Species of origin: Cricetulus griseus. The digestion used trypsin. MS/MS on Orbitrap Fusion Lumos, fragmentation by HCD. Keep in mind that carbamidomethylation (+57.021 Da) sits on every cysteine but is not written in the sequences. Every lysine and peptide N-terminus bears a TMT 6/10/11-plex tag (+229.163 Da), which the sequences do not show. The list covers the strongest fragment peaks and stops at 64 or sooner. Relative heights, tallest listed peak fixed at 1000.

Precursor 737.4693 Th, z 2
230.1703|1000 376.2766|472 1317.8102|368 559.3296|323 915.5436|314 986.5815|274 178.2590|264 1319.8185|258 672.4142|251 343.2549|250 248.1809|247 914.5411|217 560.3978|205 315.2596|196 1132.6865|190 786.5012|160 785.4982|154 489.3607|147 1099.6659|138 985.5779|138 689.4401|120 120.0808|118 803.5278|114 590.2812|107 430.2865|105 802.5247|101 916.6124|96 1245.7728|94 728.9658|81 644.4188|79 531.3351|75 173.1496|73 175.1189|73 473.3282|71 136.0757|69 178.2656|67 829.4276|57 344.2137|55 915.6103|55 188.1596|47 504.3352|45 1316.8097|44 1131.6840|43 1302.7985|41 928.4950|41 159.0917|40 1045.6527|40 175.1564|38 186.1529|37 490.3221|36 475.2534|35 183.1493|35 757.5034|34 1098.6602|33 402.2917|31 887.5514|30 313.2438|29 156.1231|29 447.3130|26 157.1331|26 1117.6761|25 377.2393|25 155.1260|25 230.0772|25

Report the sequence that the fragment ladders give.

The precursor at m/z 737.4693 with charge 2+ has a neutral mass of 1472.924 Da.

Start at 19.018 (water plus a proton) and follow the y series from the C-terminus:
y1 376.2766: +357.2588 = K(+229.16)
y2 489.3607: +113.0841 = L/I
y3 560.3978: +71.0371 = A
y4 689.4401: +129.0423 = E
y5 802.5247: +113.0846 = L/I
y6 915.6103: +113.0856 = L/I
y8 1131.6840: +216.0737 = possibly D + T, or E + S
Mass difference, last y ion to MH+: 342.25 = L/I with the terminal +229.16

Stepping through the b ions from the N-terminus, beginning from a proton (1.007):
b1 343.2549: +342.2476 = L/I with the terminal +229.16
b2 430.2865: +87.0316 = S
b3 559.3296: +129.0431 = E
b4 672.4142: +113.0846 = L/I
b5 785.4982: +113.0840 = L/I
b6 914.5411: +129.0429 = E
b7 985.5779: +71.0368 = A
b8 1098.6602: +113.0823 = L/I
Going from the last b ion to the whole peptide (MH+ minus water): 357.26 = K(+229.16)

For the matched peptide, LSELLEAIK, the calculated mass is 1472.922 Da. The mass differences alone cannot distinguish L from I.

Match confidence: 0.99
Peak assignments: intact tag at 230.1703, a1 at 315.2596, b1 at 343.2549, y1 at 376.2766, a2 at 402.2917, b2 at 430.2865, y2 at 489.3607, a3 at 531.3351, b3 at 559.3296, y3 at 560.3978, a4 at 644.4188, b4 at 672.4142, y4 at 689.4401, a5 at 757.5034, b5 at 785.4982, y5 at 802.5247, b6 at 914.5411, y6 at 915.6103, b7 at 985.5779, b8 at 1098.6602, y8 at 1131.6840